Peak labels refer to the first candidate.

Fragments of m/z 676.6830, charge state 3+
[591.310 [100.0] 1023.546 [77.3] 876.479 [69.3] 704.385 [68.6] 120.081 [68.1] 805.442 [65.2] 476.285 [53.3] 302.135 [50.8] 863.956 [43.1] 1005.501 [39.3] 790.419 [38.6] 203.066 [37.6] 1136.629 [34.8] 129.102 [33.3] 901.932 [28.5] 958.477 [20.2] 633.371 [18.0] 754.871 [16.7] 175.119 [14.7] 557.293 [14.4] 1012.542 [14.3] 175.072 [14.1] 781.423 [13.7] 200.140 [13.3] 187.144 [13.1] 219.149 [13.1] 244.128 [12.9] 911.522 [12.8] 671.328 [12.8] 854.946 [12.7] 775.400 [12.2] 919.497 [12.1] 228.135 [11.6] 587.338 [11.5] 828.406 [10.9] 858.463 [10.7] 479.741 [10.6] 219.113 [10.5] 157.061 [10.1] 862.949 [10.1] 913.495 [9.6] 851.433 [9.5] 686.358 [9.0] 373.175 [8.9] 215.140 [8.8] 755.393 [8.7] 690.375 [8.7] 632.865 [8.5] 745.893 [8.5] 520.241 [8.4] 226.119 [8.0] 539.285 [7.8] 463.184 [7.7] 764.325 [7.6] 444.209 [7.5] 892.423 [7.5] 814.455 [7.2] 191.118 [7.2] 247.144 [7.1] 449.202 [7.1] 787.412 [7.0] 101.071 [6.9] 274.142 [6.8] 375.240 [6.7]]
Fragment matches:
- y1+, 175.119
- y3+, 375.240
- y4+, 476.285
- y5+, 591.310
- y7+, 805.442
- y8+, 876.479
- y9+, 1023.546
- y10+, 1136.629
- y11++, 632.865
- y12++, 690.375
- y14++, 790.419
- y15++, 863.956
- y16++, 913.495
- b2+, 203.066
- b3+, 302.135
- b4+, 449.202
- b5+, 520.241
- b9+, 1005.501
- y8-H2O+, 858.463
- y13-H2O++, 745.893
- y14-H2O++, 781.423
- y15-H2O++, 854.946
- a2+, 175.072
- a3+, 274.142
- internal TL-CO, 187.144
- internal FA-CO, 191.118
- internal TL, 215.140
- internal FA, 219.113
- internal VF-CO, 219.149
- internal DK, 244.128
- internal VF, 247.144
- internal AEDK, 444.209
- internal FAED, 463.184
- imm. F, 120.081
Call: SDVFAEDKLFATLDTTVR (very strong, 99%)
Modified residues: none; Monoisotopic mass: 2027.0211 Da; Explained intensity: 68%; Bond coverage: 14 of 17; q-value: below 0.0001; Protein: GTPase HflX (hflX, F0R9R2); Species: Cellulophaga lytica; Observed mass: 2027.027 Da

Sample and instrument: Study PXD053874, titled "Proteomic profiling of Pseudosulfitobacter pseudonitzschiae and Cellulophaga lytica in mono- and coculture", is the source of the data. Species in the dataset: Cellulophaga lytica and Pseudosulfitobacter pseudonitzschiae. Sample details: material: cells from agar colonies; medium: RMAR agar (1.2% agar). Digestion was done with trypsin. Mass spectrometer Orbitrap Exploris 480, fragmentation HCD.